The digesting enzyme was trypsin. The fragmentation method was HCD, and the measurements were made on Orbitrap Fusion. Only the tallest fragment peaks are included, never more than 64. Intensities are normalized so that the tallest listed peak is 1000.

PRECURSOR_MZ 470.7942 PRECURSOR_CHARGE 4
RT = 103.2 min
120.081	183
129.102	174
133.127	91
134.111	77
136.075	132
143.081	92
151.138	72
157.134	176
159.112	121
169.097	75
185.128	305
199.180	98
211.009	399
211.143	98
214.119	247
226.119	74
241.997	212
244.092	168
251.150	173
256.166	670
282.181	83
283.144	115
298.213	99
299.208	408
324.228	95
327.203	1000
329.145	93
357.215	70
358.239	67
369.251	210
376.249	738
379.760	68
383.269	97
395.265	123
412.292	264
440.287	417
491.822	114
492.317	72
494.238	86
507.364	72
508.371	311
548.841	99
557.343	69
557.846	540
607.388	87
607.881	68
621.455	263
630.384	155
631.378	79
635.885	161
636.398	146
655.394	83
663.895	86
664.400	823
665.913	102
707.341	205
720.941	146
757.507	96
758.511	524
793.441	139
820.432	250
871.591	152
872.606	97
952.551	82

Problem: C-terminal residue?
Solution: Lysine, symbol K.

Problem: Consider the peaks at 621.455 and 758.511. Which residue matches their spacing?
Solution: Observed difference: 137.056. Matching residue: histidine (H). Residue mass: 137.059.

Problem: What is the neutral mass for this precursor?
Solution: 1879.148 Da, from (m/z − 1.00728) × 4.

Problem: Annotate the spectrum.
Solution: y_1 +K[Label:2H(4)] at 151.138, y_4 +PGA at 376.249, y_5 +K[Label:2H(4)] at 508.371, y_6 +I at 621.455, y_7 +H at 758.511, y_7^2 at 379.760, y_8 +I at 871.591, y_10^2 +DQ at 557.846, y_12^2 +GV at 635.885, y_13^2 +G at 664.400, y_14^2 +L at 720.941, b_2 +LA at 185.128, b_3 +A at 256.166, b_4 +A at 327.203, b_5 +I at 440.287, y_1-H2O at 133.127, y_1-NH3 at 134.111, y_4-H2O at 358.239, y_9-NH3^2 at 491.822, y_10-H2O^2 at 548.841, y_13-H2O^2 at 655.394, a_2 at 157.134, a_4 at 299.208, a_5 at 412.292, internal-AA at 143.081, internal-AAA at 214.119, internal-PGA at 226.119, internal-DQ at 244.092, internal-IH at 251.150, internal-AIL at 298.213, internal-GGVD at 329.145, internal-AAIL at 369.251, internal-HIK[Label:2H(4)] at 383.269, internal-DQIH at 494.238

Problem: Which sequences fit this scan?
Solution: LAAAILGGVDQIHIK[Label:2H(4)]PGAK[Label:2H(4)], high, 99%